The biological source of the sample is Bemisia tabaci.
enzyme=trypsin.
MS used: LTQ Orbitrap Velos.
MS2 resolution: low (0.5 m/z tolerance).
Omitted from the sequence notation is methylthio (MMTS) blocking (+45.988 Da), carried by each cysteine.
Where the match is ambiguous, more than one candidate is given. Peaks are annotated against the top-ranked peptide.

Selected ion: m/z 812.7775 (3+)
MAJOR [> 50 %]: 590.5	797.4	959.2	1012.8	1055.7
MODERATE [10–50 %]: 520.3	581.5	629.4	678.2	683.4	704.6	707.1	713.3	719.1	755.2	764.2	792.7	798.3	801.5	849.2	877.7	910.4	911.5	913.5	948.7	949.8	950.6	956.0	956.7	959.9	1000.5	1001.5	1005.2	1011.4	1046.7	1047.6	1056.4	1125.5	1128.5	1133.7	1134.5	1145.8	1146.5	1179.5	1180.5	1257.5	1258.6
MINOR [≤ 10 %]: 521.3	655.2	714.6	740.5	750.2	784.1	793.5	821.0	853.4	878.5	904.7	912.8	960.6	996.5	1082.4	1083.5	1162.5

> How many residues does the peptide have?
22 amino acid residues.

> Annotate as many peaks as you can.
520.3 y4, 683.4 y5 +Y, 797.4 y6 +N, 910.4 y7 +I, 1011.4 y8 +T, 1082.4 y9 +A, 1179.5 y10 +P, 590.5 y10^2, 719.1 y12^2 +KE, 792.7 y13^2 +F, 849.2 y14^2 +I, 948.7 y16^2 +AQ, 1005.2 y17^2 +L, 1055.7 y18^2 +T, 1133.7 y20^2 +GV, 740.5 b8, 853.4 b9 +I, 1000.5 b10 +F, 629.4 b12^2 +KE, 678.2 b13^2 +P, 713.3 b14^2 +A, 877.7 b17^2 +TIN, 959.2 b18^2 +Y, 1145.8 b21^2 +PFE, 1162.5 y10-NH3, 521.3 y4 iso1, 798.3 y6 iso1, 911.5 y7 iso1, 1001.5 b10 iso1, 1083.5 y9 iso1

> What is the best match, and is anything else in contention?
GLGVTLAQIFKEPATINYPFEK (0.99)

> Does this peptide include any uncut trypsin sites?
The chain stayed uncut after K11, which makes 1.

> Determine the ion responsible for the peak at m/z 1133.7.
The identity of the m/z 1133.7 peak is y20^2: the last 20 residues (GVTLAQIFKEPATINYPFEK), charge 2+.

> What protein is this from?
4Fe-4S ferredoxin-type domain-containing protein (BEMITA_LOCUS7924, A0A9P0AEI8), residues 65 to 86.

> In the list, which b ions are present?
b8, b9, b10, b12, b13, b14, b17, b18 and b21.